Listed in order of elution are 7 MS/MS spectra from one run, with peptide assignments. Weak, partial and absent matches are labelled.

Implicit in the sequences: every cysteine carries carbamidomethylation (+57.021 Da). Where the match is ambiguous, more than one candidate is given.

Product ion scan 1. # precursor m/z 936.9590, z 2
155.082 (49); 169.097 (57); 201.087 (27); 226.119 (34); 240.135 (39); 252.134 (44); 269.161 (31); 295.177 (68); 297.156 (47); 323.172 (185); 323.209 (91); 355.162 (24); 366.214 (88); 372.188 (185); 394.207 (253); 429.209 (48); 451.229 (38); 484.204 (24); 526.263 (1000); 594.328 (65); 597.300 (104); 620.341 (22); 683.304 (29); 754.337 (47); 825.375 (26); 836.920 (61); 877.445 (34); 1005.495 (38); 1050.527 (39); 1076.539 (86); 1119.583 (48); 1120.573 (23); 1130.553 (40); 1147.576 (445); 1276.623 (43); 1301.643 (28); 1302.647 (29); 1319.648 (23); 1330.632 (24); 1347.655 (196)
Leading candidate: AEPPKAPEQEQAAPGPAAGG
Estimated probability: 90%
Also possible: -
Modifications: none | Formula: C80H125N23O29 | Precursor error: +1.1 ppm | Residues whose order the peaks leave open: A1-E2, P3-A6, P7-A12, P16-G20
Labelled peaks: 372.188: y5, 429.209: y6, 526.263: y7, 597.300: y8, 836.920: y18++, 201.087: b2, 594.328: b6, 1276.623: b12, 1347.655: b13, 1330.632: b13-NH3, 155.082: int(PG), 169.097: int(AP), 226.119: int(APG), 240.135: int(AAP), 252.134: int(PGP), 297.156: int(AAPG), 323.172: int(APGP), 323.209: int(PPK), 355.162: int(PEQ), 394.207: int(PGPAA), 451.229: int(PGPAAG), 484.204: int(PEQE), 620.341: int(PPKAPE), 683.304: int(PEQEQA)

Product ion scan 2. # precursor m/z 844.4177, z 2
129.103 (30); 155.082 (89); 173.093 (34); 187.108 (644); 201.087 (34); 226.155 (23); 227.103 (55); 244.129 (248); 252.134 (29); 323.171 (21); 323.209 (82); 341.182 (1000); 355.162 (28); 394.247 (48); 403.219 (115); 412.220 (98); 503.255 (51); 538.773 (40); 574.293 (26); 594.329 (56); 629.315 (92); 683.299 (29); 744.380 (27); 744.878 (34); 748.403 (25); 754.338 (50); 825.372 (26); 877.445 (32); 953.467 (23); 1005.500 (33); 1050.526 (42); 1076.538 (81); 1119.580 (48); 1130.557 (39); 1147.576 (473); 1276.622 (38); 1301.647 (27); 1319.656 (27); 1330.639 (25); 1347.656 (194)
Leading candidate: AEPPKAPEQEQAAPGPA
Estimated probability: 80%
Also possible: AEPPKAPEQQEAAPGPA 5%
These differ by one swap of neighbours.
Labelled peaks, taking the likeliest candidate: 187.108: y2, 244.129: y3, 341.182: y4, 412.220: y5, 744.380: y15++, 201.087: b2, 594.329: b6, 1276.622: b12, 1347.656: b13, 323.171: y4-H2O, 1330.639: b13-NH3, 173.093: a2, 1319.656: a13, 155.082: int(PG), 226.155: int(PK), 227.103: int(EP), 252.134: int(PGP), 323.209: int(PPK), 355.162: int(PEQ), 394.247: int(PPKA), 683.299: int(PEQEQA), 744.878: y15++ isotope

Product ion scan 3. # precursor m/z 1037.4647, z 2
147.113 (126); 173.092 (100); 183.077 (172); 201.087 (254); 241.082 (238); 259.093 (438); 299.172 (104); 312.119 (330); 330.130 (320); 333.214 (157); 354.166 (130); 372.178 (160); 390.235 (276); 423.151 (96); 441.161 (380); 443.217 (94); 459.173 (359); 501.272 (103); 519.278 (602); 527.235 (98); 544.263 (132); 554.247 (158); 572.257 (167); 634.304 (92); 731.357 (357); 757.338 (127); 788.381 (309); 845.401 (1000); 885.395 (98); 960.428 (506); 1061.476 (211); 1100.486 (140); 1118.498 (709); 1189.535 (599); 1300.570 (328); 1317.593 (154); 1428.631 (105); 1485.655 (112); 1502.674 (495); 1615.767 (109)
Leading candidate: EAEELGQQAGTN(deam)GGPDQ(deam)GSVK
Estimated probability: 99%
Also possible: -
Modifications: deamidation on N12 and deamidation on Q17 | Formula: C83H132N24O38 | Precursor error: +0.7 ppm | Residues whose order the peaks leave open: E1-A2, G6-Q7, S19-V20
Labelled peaks: 147.113: y1, 333.214: y3, 390.235: y4, 519.278: y5, 634.304: y6, 731.357: y7, 788.381: y8, 845.401: y9, 960.428: y10, 1061.476: y11, 1118.498: y12, 1189.535: y13, 1317.593: y14, 1502.674: y16, 1615.767: y17, 201.087: b2, 330.130: b3, 459.173: b4, 572.257: b5, 757.338: b7, 885.395: b8, 501.272: y5-H2O, 1100.486: y12-H2O, 1300.570: y14-NH3, 1428.631: y15-NH3, 1485.655: y16-NH3, 183.077: b2-H2O, 312.119: b3-H2O, 441.161: b4-H2O, 554.247: b5-H2O, 173.092: a2, 544.263: a5, 241.082: int(EE-H2O), 259.093: int(EE), 299.172: int(LGQ), 354.166: int(EEL-H2O), 372.178: int(EEL), 443.217: int(AEEL)

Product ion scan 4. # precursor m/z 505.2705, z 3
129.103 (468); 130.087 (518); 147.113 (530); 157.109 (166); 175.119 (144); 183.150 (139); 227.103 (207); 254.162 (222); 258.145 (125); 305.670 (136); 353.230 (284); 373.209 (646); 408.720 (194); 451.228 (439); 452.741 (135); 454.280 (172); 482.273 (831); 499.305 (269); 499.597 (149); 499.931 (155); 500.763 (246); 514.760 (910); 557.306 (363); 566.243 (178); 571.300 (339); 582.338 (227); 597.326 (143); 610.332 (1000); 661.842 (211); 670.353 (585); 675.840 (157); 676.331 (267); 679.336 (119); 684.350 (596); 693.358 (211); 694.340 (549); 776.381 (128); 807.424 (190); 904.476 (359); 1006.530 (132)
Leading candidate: RPVEQPLGEIPEK with a sodium ion in place of a proton (+21.982 Da); the site is not settled
Estimated probability: 90%
Also possible: -
Labelled peaks: 147.113: y1, 373.209: y3, 694.340: y6, 807.424: y7, 904.476: y8, 452.741: y8++, 254.162: b2, 353.230: b3, 482.273: b4, 610.332: b5, 305.670: b5++, 514.760: b9++, 571.300: b10++, 684.350: b12++, 129.103: y1-H2O, 130.087: y1-NH3, 258.145: y2-H2O, 676.331: y6-H2O, 670.353: y12-H2O++, 675.840: b12-NH3++, 454.280: a4, 582.338: a5, 499.597: parent-NH3+++, 227.103: int(PE), 499.931: parent-NH3+++ isotope

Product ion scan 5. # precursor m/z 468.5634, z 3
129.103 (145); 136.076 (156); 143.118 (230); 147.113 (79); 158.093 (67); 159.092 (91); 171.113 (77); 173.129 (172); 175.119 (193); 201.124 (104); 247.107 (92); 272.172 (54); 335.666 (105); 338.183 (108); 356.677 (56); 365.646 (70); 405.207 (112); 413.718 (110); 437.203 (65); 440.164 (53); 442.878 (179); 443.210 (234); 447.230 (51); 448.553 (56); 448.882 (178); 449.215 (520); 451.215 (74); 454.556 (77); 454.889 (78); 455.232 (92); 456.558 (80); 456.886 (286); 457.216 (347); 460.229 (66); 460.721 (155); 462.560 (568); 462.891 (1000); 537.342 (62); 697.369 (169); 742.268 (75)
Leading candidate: QYLLRPQEYR and a calcium ion in place of two protons (+37.947 Da), position not fixed by the fragments
Estimated probability: 30%
Also possible: another sequence or form 70%
Labelled peaks: 175.119: y1, 338.183: y2, 365.646: y5++, 405.207: b3, 158.093: y1-NH3, 462.560: parent-H2O+++, 462.891: parent-NH3+++, 136.076: Y immonium

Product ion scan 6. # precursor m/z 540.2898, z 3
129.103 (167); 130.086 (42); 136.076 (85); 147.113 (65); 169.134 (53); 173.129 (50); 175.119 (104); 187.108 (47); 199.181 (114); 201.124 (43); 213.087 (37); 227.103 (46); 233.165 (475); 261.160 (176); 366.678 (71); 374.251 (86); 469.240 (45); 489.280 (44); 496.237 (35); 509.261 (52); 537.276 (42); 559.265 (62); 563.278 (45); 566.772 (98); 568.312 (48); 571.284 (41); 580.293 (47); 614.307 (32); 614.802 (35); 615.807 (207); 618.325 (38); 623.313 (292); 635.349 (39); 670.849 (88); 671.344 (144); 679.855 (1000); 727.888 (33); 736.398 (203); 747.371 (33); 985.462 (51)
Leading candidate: FLLIN(deam)RNEEN(deam)RAK
Estimated probability: 90%
Also possible: FLLINRN(deam)EEN(deam)RAK 10%
Positional isomers that this scan does not fully resolve.
Modifications: deamidation on N5 and deamidation on N10 | Formula: C70H115N21O23 | Precursor error: +0.1 ppm | Residues whose order the peaks leave open: R6-N7, R11-A12
Labelled peaks, taking the likeliest candidate: 147.113: y1, 374.251: y3, 489.280: y4, 618.325: y5, 747.371: y6, 509.261: y8++, 566.772: y9++, 679.855: y11++, 736.398: y12++, 261.160: b2, 623.313: b10++, 129.103: y1-H2O, 130.086: y1-NH3, 201.124: y2-NH3, 670.849: y11-H2O++, 671.344: y11-NH3++, 727.888: y12-NH3++, 614.307: b10-H2O++, 614.802: b10-NH3++, 233.165: a2

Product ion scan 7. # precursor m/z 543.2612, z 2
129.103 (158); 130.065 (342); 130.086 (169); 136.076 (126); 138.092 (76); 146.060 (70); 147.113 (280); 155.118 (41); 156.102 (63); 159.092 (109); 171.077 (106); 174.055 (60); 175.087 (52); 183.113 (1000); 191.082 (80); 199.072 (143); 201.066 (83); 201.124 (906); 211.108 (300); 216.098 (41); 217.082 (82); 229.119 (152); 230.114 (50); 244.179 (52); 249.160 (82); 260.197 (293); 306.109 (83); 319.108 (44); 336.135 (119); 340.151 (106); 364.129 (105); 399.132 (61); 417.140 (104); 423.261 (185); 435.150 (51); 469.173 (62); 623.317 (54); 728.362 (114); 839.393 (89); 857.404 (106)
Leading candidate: EVESW(diox)YLK
Estimated probability: 90%
Also possible: -
Modifications: dioxidation on W5 | Formula: C50H72N10O17 | Precursor error: +0.1 ppm | Residues whose order the peaks leave open: E1-V2, S4-W5
Labelled peaks: 147.113: y1, 260.197: y2, 423.261: y3, 728.362: y5, 857.404: y6, 229.119: b2, 129.103: y1-H2O, 130.086: y1-NH3, 623.317: y4-H2O, 839.393: y6-H2O, 211.108: b2-H2O, 340.151: b3-H2O, 201.124: a2, 199.072: int(ES-H2O), 217.082: int(ES), 306.109: int(SW(diox)), 417.140: int(ESW(diox)-H2O), 435.150: int(ESW(diox)), 469.173: int(SW(diox)Y), 136.076: Y immonium, 159.092: W immonium

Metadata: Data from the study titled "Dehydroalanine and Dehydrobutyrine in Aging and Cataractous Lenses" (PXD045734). Biological source: Homo sapiens. Proteins were cut into peptides with trypsin. Mass spectrometer: Q Exactive. Fragmentation method: HCD.